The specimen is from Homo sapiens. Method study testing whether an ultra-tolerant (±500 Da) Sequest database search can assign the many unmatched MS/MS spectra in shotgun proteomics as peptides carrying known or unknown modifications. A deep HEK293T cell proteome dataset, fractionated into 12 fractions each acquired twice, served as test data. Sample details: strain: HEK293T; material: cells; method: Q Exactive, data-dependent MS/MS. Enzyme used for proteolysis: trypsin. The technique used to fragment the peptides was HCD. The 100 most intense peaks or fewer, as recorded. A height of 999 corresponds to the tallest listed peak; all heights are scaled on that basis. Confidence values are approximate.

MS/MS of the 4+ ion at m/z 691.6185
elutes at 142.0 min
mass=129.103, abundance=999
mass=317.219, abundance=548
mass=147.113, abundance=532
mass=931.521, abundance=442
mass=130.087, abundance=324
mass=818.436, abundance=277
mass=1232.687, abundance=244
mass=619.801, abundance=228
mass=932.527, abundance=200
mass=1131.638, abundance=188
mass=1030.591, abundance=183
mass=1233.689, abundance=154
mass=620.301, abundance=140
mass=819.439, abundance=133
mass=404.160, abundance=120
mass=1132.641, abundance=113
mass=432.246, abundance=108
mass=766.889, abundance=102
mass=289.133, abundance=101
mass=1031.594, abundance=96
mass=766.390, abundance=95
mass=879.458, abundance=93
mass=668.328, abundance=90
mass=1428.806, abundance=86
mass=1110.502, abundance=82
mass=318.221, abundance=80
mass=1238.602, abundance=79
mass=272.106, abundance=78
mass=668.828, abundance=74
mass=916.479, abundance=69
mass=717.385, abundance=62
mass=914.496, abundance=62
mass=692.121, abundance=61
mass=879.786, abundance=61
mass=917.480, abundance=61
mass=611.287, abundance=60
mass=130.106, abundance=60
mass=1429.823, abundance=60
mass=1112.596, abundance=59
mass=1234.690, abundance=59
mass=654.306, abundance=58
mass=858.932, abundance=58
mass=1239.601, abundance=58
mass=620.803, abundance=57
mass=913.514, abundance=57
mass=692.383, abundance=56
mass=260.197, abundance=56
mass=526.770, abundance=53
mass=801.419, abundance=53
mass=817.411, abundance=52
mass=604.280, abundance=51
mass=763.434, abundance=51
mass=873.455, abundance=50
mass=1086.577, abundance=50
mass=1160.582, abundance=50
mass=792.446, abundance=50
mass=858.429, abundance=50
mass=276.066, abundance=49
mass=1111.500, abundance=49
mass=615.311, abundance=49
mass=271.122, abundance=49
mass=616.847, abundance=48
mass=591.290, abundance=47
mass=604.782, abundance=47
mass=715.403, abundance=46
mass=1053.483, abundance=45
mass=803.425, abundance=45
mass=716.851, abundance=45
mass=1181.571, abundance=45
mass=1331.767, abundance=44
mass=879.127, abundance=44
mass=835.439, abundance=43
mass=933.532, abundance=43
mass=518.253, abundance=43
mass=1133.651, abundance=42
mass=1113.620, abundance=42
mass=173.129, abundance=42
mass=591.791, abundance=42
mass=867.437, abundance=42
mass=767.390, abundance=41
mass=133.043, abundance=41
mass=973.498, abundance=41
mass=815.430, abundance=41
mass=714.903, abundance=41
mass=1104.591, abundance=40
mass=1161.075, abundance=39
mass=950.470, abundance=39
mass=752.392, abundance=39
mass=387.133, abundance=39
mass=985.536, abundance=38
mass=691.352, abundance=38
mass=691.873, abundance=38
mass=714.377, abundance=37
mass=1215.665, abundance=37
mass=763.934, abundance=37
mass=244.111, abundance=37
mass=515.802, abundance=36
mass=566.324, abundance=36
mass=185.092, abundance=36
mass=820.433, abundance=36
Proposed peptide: KC[Carbamidomethyl]DLHRLEEGPPVTTVLTREDGLK (almost certain)
Mods: carbamidomethylation on C2; Formula: C118H199N35O39S; Error: +2.3 ppm; Explained intensity: 83%; Backbone bonds with an ion: 19 of 23; Protein: Pyruvate dehydrogenase E1 component subunit alpha, somatic form, mitochondrial (PDHA1, P08559); Organism: Homo sapiens; Order not shown by the fragments: L4-H5, R6-E8, R19-E20
Peak labels: y1 147.113; y2 260.197; y3 317.219; y4 432.246; y6 717.385; y7 818.436; y8 931.521; y9 1030.591; y9^2+ 515.802; y10 1131.638; y10^2+ 566.324; y11 1232.687; y11^2+ 616.847; y12 1331.767; y13 1428.806; y13^2+ 714.903; y14^2+ 763.434; y23^3+ 879.127; b2 289.133; b3 404.160; b5 654.306; b8^2+ 526.770; b9 1181.571; b9^2+ 591.290; b10 1238.602; b10^2+ 619.801; b11^2+ 668.328; b12^2+ 716.851; b13^2+ 766.390; b15^2+ 867.437; y1-H2O 129.103; y1-NH3 130.087; y7-NH3 801.419; y8-H2O 913.514; y8-NH3 914.496; y10-H2O 1113.620; y11-NH3 1215.665; b2-H2O 271.122; b2-NH3 272.106; b3-NH3 387.133; b8-NH3^2+ 518.253; b10-NH3^2+ 611.287; b15-H2O^2+ 858.429; b15-NH3^2+ 858.932; C[Carbamidomethyl]D internal 276.066; immonium C(cam) 133.043; y1-H2O iso1 130.106; y3 iso1 318.221; b9^2+ iso1 591.791; b10^2+ iso1 620.301; b10^2+ iso2 620.803; b11^2+ iso1 668.828; y13^2+ iso1 715.403; y14^2+ iso1 763.934; b13^2+ iso1 766.889; b13^2+ iso2 767.390; y7 iso1 819.439; y23^3+ iso1 879.458; y23^3+ iso2 879.786; y8 iso1 932.527; y8 iso2 933.532; y9 iso1 1031.594; y10 iso1 1132.641; y10 iso2 1133.651; y11 iso1 1233.689; y11 iso2 1234.690; b10 iso1 1239.601